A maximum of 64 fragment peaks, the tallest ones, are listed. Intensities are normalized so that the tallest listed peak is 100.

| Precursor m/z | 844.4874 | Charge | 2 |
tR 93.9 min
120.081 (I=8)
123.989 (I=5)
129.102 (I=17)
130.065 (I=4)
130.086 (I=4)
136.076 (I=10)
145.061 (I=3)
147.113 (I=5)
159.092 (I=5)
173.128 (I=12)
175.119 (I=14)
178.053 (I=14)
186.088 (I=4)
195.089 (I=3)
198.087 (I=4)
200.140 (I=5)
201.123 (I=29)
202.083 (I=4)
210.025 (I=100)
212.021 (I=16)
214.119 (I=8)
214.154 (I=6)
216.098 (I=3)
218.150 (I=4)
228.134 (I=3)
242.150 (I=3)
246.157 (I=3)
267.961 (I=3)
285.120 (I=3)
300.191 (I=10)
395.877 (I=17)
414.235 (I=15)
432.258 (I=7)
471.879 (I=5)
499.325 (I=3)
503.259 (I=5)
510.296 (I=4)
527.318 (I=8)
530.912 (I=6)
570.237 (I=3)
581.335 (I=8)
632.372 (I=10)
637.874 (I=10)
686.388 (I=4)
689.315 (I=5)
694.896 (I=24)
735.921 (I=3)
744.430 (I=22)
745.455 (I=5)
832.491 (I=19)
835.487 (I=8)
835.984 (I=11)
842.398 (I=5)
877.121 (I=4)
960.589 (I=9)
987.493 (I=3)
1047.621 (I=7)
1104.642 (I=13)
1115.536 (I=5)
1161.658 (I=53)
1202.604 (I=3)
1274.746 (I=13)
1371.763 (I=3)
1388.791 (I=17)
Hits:
1. SLVNLGGSKSISISVAR (very strong)
Mods: none | Calculated mass: 1686.9628 Da | Precursor mass error: -1.5 ppm | Intensity explained: 57% | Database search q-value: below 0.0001 | From protein: Keratin, type II cytoskeletal 1 (KRT1, P04264) | Protein positions: 66-82 | Neutral mass: 1686.960 Da | Order not fixed by the main ion series: S1-L2, S12-I13, S14-V15
Peak assignments:
145.061 → int GS
173.128 → a(2)
175.119 → y(1)
200.140 → int NL-CO
201.123 → b(2)
202.083 → int GGS
214.119 → int VN
228.134 → int NL
246.157 → y(2)
300.191 → b(3)
414.235 → b(4)
432.258 → y(4)
499.325 → a(5)
510.296 → b(5)-NH3
527.318 → b(5)
581.335 → y(12)²⁺
632.372 → y(6)
637.874 → y(13)²⁺
686.388 → y(14)-NH3²⁺
694.896 → y(14)²⁺
735.921 → y(15)-NH3²⁺
744.430 → y(15)²⁺
745.455 → y(7)
832.491 → y(8)
835.487 → parent-H2O²⁺
835.984 → parent-NH3²⁺
960.589 → y(9)
1047.621 → y(10)
1104.642 → y(11)
1161.658 → y(12)
1274.746 → y(13)
1371.763 → y(14)-NH3
1388.791 → y(14)

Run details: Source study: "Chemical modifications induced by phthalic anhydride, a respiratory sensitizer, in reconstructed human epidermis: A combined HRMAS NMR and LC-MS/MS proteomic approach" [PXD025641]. Material from Homo sapiens was analysed. Proteins precipitated with ammonium acetate in methanol, reduced with DTT, alkylated with iodoacetamide, trypsin digested; C18 nanoLC (160 min gradient), Orbitrap with HCD fragmentation, data-dependent MS/MS. Experimental condition: material: reconstructed human epidermis. Cleavage enzyme: trypsin. The peptides were measured on Q Exactive HF.